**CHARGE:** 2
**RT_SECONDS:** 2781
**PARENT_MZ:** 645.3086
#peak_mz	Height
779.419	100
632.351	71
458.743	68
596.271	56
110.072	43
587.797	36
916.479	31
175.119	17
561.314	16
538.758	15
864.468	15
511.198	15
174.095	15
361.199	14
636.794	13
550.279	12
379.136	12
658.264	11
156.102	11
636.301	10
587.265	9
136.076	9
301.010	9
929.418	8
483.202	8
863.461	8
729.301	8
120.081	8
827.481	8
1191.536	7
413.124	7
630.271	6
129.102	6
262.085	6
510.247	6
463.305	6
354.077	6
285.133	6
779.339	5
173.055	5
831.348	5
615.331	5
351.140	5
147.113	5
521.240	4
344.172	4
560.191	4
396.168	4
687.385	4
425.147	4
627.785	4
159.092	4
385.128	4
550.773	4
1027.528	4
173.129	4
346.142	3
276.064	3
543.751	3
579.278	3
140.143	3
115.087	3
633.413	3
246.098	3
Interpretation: TYDMFAK[Lactyl]WR
Probability correct: 0.90
Molecular formula: C60H84N14O16S; Error: +9.0 ppm; Backbone bonds with an ion: 5 of 8; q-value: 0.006; Source protein: Chromatin assembly factor 1 subunit A-B-like isoform X1 (LOC113213237, A0A6J1T8K0); Observed mass: 1288.603 Da; Order not shown by the fragments: T1-M4
Ion assignments: 175.119 [y1], 361.199 [y2], 561.314 [y3], 632.351 [y4], 779.419 [y5], 729.301 [b6], 929.418 [b7], 344.172 [y2-NH3], 615.331 [y4-NH3], 636.301 [precursor-H2O++], 636.794 [precursor-NH3++], 120.081 [Imm-F], 136.076 [Imm-Y], 159.092 [Imm-W]

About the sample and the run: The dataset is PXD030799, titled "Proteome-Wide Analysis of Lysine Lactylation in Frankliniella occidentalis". The biological source of the sample is Frankliniella sp. BIOUG14947-G11. Survey of lysine lactylation across the proteome of the western flower thrips, a vector of plant viruses. Whole thrips proteins were digested and lactylated peptides were enriched with an anti-lactyllysine antibody; there are no experimental groups. Conditions of this sample: material: whole insect; extract: anti-lactyllysine immunoaffinity enrichment. The proteins were cleaved with trypsin. The instrument was Q Exactive HF, and the fragmentation method was HCD.